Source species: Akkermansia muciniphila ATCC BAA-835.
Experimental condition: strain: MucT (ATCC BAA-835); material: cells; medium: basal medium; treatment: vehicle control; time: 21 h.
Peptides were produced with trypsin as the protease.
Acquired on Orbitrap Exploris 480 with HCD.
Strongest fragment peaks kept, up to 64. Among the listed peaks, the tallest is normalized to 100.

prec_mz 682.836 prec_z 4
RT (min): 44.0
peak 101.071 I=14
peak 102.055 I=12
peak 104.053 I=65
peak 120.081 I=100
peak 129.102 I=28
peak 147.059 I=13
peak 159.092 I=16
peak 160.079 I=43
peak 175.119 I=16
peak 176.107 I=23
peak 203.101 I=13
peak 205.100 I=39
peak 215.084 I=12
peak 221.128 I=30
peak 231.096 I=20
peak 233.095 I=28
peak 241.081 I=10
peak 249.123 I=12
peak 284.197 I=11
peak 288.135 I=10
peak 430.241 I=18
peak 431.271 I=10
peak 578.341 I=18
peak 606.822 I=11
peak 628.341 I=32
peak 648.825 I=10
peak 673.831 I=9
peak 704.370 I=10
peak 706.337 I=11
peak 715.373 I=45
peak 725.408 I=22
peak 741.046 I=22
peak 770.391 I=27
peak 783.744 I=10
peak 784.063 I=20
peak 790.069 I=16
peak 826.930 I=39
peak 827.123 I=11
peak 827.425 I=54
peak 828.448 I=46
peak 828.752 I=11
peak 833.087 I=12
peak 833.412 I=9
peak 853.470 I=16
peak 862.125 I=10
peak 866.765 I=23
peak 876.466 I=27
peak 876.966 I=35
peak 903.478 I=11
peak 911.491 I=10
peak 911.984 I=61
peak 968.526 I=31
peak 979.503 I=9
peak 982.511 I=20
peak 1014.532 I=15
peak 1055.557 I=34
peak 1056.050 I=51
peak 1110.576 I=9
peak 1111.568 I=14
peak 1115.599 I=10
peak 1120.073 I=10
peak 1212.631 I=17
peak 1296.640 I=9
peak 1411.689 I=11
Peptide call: MTEEQC[+71.0371]LAVLKDWQEQFFQKR
ID confidence: 0.90
Formula: C121H186N32O36S2
Monoisotopic mass: 2727.3149 Da
Intensity explained: 61%
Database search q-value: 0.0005
Organism: Akkermansia muciniphila
Neutral mass: 2727.315 Da
Order not shown by the fragments: M1-T2, E3-Q5, Q19-K20
Peak identities: 101.071 [imm Q], 102.055 [imm E], 104.053 [imm M], 120.081 [imm F], 159.092 [imm W], 175.119 [y1], 203.101 [int TE-CO], 205.100 [a2], 215.084 [b2-H2O], 231.096 [int TE], 233.095 [b2], 284.197 [int LAV], 288.135 [int C[+71.0371]L], 431.271 [y3], 578.341 [y4], 648.825 [y9^2], 706.337 [y10^2], 725.408 [y5], 770.391 [y11^2], 826.930 [y12^2], 827.425 [y12^2 isotope], 853.470 [y6], 876.466 [y13^2], 876.966 [y13^2 isotope], 903.478 [y14-NH3^2], 911.984 [y14^2], 968.526 [y15^2], 982.511 [y7], 1055.557 [y16^2], 1056.050 [y16^2 isotope], 1110.576 [y8], 1296.640 [y9], 1411.689 [y10]